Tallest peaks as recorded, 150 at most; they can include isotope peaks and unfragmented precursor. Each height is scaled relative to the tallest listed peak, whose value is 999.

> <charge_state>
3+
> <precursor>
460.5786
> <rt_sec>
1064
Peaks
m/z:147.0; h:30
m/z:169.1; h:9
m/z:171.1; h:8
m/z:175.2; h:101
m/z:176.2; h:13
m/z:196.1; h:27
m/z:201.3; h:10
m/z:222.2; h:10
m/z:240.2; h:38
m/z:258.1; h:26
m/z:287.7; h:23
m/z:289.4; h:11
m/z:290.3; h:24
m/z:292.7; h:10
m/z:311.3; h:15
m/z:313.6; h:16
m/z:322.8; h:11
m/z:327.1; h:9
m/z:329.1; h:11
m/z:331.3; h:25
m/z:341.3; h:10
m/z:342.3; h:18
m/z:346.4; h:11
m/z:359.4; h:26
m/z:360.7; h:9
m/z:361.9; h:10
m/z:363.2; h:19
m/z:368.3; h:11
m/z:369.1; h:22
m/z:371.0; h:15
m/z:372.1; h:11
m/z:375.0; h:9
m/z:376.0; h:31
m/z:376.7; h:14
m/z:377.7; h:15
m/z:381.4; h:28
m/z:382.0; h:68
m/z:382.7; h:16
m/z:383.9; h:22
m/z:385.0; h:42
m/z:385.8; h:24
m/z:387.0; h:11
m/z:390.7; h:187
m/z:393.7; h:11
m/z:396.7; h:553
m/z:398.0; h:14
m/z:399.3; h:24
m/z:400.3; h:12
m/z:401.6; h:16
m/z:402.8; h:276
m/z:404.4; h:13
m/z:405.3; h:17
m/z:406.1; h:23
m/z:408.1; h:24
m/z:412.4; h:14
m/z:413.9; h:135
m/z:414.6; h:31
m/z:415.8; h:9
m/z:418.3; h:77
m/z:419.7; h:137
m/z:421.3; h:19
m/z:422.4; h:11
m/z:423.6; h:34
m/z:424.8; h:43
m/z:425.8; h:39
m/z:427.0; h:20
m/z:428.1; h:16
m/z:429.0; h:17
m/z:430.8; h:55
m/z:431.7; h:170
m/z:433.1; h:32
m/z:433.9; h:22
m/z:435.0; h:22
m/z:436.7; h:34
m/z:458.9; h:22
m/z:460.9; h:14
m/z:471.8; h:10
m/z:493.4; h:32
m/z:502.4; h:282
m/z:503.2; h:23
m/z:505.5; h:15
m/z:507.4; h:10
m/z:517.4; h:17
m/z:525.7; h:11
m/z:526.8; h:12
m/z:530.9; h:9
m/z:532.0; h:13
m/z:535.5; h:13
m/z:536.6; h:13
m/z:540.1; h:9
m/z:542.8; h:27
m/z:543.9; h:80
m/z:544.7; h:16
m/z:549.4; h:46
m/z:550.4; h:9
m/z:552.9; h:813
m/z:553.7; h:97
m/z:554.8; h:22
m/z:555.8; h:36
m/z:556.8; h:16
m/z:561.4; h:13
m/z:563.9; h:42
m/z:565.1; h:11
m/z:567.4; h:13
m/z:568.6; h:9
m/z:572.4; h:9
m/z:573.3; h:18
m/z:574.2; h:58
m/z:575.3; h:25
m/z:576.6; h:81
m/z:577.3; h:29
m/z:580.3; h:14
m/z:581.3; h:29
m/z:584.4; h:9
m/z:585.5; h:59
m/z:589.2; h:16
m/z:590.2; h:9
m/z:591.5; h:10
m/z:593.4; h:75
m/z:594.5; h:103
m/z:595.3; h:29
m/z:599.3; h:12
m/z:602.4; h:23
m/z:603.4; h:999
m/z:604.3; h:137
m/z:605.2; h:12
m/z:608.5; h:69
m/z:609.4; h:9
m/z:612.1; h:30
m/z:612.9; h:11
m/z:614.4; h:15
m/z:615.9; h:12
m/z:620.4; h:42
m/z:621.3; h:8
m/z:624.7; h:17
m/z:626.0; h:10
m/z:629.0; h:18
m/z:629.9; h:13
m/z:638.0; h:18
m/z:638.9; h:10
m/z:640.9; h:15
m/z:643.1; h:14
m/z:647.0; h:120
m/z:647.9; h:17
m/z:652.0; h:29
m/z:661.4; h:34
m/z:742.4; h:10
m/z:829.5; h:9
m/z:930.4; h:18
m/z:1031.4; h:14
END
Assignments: 290.3 -> y2 +DR | 418.3 -> y3 +K | 574.2 -> y5 +GV | 661.4 -> y6 +S | 331.3 -> y6(2+) | 502.4 -> y9(2+) +SRV | 552.9 -> y10(2+) +T | 647.0 -> y12(2+) +ST | 431.7 -> y12(3+) | 620.4 -> b6 | 543.9 -> y10-H2O(2+) | 147.0 -> a2 | 175.2 -> y1 or b2 | 396.7 -> y11-H2O(3+) or b12-H2O(3+) | 402.8 -> y11(3+) or b12(3+) | 594.5 -> b12-H2O(2+) or y11-H2O(2+) | 603.4 -> y11(2+) or b12(2+) | 575.3 -> y5 M+1 | 621.3 -> b6 M+1
Best candidate: SSTTSRVSGVKDR 99%
Modified residues: none; Elemental formula: C54H98N20O22; Backbone bonds with an ion: 8 of 12; Organism: Pseudomonas putida; Neutral mass: 1378.714 Da; Stretches of unproven order: S2-T3, S5-R6, G9-V10, D12-R13

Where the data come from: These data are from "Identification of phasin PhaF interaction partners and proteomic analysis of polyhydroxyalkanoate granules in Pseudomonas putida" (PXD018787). The material is from Pseudomonas putida KT2440. Experimental condition: strain: KT2440; material: soluble cell lysate, Ni-Sepharose eluate; treatment: His6-PhaF bait pull-down; medium: M63 nitrogen-limited minimal medium with 15 mM sodium octanoate; time: 24 hours; extract: Ni-Sepharose affinity elution. Cleaved with trypsin. Acquired on LTQ Orbitrap Velos with CID. The fragment scans are low resolution (about ±0.5 m/z).